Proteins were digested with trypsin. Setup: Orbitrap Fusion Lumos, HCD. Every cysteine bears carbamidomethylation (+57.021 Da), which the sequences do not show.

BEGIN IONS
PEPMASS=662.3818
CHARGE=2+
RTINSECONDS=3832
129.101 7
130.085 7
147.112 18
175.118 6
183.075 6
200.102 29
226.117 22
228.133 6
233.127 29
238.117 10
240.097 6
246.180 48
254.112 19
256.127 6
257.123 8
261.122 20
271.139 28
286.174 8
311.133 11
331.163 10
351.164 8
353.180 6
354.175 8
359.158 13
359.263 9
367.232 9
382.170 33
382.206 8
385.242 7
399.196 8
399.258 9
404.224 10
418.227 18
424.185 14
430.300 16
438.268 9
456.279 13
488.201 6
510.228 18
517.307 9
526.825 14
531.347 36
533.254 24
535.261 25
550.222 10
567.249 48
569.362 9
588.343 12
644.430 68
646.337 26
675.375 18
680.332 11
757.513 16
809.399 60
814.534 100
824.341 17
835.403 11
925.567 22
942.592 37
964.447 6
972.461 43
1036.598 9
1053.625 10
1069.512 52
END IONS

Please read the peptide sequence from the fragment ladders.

Since the precursor at m/z 662.3818 has charge 2+, its neutral mass is 1322.749 Da.

The y series is read from the C-terminus and starts from water plus a proton (19.018):
y1 147.112: +128.094 = K
y2 246.180: +99.068 = V
y3 359.263: +113.083 = L/I
y4 430.300: +71.037 = A
y5 531.347: +101.047 = T
y6 644.430: +113.083 = L/I
y7 757.513: +113.083 = L/I
y8 814.534: +57.021 = G
y9 942.592: +128.058 = Q
Last y ion to MH+: 381.16 = a gap, not read here

Reading the b ions from the N-terminus, with a proton (1.007) as the start:
b? 183.075: +182.068 = a gap, not read here
b? 254.112: +71.037 = A
b? 382.170: +128.058 = Q
b? 510.228: +128.058 = Q
b? 567.249: +57.021 = G
b? 680.332: +113.083 = L/I

Reading, N- to C-terminus: <182.068>AQQGLLTALVK (unresolved stretches are given as masses). Each L may be isoleucine.

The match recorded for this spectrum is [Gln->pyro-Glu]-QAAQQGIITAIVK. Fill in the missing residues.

- [Gln->pyro-Glu]-QA: calculated 182.069, observed 182.068
Whole peptide: calculated 1322.756 Da, measured 1322.749.

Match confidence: 99%
Fragment annotation:
147.112  y1
246.180  y2
359.263  y3
430.300  y4
531.347  y5
644.430  y6
757.513  y7
814.534  y8
942.592  y9
183.075  b2
254.112  b3
382.170  b4
510.228  b5
567.249  b6
680.332  b7
129.101  y1-18
130.085  y1-17
399.258  y8-17^2
925.567  y9-17
1053.625  y10-17
526.825  y10-18^2
550.222  b6-17
226.117  a3
354.175  a4
200.102  int(AQ)
257.123  int(QQ)
271.139  int(AAQ)
286.174  int(ITA)
385.242  int(GIIT)
399.196  int(AAQQ)